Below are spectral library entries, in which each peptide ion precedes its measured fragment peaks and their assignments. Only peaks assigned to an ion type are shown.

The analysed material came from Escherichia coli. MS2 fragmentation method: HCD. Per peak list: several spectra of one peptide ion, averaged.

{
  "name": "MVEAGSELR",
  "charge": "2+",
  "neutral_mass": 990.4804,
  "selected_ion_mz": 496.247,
  "peak_list": [[860.449, 13, "y8"], [761.380, 76, "y7"], [743.370, 15, "y7-H2O"], [632.337, 37, "y6"], [561.301, 30, "y5"], [422.715, 8, "y8-NH3^2+ 13C"], [422.215, 8, "y8-NH3^2+"], [288.203, 25, "y2"], [231.117, 20, "b2"], [229.118, 28, "internal-VE"], [203.121, 100, "a2"], [201.123, 49, "internal-VE-CO"], [201.088, 29, "internal-EA"], [175.119, 46, "y1"]]
}
ID confidence: firm

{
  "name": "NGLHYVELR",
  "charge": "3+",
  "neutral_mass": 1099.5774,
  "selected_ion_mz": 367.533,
  "peak_list": [[679.380, 44, "y5"], [516.317, 24, "y4"], [417.247, 83, "y3"], [408.723, 40, "y6^2+"], [399.718, 9, "y6-H2O^2+"], [399.237, 47, "y3-H2O"], [308.173, 9, "internal-GLH"], [301.131, 14, "internal-HY"], [288.204, 100, "y2"], [273.136, 10, "internal-HY-CO"], [271.178, 12, "y2-NH3"], [251.151, 11, "internal-LH"], [200.122, 13, "y3-H2O^2+"], [175.120, 57, "y1"], [158.093, 17, "y1-NH3"], [136.076, 39, "immonium Y"], [110.072, 92, "immonium H"], [102.056, 35, "immonium E"], [87.056, 56, "a1"], [86.097, 97, "immonium L/I"], [84.045, 27, "immonium E-H2O"]]
}
ID confidence: firm